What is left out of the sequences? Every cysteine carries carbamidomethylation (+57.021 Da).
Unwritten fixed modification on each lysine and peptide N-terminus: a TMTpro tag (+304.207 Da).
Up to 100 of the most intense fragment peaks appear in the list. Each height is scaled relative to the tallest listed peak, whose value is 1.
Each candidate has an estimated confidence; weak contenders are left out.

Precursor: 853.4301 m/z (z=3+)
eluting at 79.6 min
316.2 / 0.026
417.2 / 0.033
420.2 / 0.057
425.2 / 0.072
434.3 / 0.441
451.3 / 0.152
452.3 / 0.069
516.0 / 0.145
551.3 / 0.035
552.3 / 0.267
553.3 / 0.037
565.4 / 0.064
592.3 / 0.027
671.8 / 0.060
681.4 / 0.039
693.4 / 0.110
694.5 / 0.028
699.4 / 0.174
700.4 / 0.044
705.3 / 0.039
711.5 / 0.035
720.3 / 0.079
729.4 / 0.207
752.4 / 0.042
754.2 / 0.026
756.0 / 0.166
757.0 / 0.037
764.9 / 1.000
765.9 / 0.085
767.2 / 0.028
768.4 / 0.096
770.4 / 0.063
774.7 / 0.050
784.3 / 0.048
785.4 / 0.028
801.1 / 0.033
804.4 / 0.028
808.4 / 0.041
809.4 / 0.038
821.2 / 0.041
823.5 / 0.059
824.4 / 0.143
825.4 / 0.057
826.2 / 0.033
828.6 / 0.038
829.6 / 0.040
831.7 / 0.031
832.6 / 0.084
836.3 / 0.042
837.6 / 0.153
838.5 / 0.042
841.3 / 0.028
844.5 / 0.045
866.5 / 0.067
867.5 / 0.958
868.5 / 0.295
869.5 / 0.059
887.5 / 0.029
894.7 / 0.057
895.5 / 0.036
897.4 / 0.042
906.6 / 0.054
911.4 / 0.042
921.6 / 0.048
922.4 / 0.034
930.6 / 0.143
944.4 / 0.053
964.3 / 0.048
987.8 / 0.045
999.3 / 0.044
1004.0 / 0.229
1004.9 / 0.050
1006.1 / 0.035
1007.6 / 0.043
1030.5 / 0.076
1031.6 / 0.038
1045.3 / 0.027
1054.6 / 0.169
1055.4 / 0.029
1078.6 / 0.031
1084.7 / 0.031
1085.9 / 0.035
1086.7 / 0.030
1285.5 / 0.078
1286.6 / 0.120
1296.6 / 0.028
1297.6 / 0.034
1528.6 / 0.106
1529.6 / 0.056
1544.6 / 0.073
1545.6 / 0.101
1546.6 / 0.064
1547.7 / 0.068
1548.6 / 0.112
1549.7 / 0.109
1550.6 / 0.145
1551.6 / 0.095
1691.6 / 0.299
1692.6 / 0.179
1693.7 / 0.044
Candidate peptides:
1) FLQMSNDDSDAYPAFTK: 0.99
Elemental formula: C102[13C]14H174N22[15N]4O36S
Theoretical neutral mass: 2557.2656 Da
Share of listed intensity explained: 65%
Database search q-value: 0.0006
Precursor neutral mass: 2557.268 Da
Residues whose order the peaks leave open: F1-L2, N6-S9
Ions assigned: y5²⁺ (434.3) | y1 (451.3) | y6²⁺ (516.0) | y7²⁺ (551.3) | y2 (552.3) | y2 13C (553.3) | b2 (565.4) | b9²⁺ (671.8) | y3-H2O (681.4) | b3 (693.4) | b3 13C (694.5) | y3 (699.4) | y3 13C (700.4) | b10²⁺ (729.4) | y4-H2O (752.4) | b11-H2O²⁺ (756.0) | b11²⁺ (764.9) | y4 (770.4) | b4 (824.4) | b4 13C (825.4) | b12-H2O²⁺ (837.6) | y5 (867.5) | y5 13C (868.5) | b5 (911.4) | b14²⁺ (930.6) | b15²⁺ (1004.0) | y6 (1030.5) | y6 13C (1031.6) | b16²⁺ (1054.6) | y9-NH3 (1286.6) | b11 (1528.6) | b11 13C (1529.6) | b12 (1691.6) | b12 13C (1692.6)

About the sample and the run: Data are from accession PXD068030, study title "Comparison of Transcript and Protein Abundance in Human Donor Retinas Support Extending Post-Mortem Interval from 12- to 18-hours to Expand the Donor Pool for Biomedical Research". Origin (species): Homo sapiens. The sample: material: retina (macular punch inferior to fovea); mixed in multiplex: post-mortem interval 12 h and 18 h, 7 donors; fraction: high pH fraction 31% acetonitrile. Protein cleavage by trypsin. MS2 spectra: CID, acquired on Orbitrap Eclipse. Fragments were measured at unit resolution, so match them within 0.5 m/z.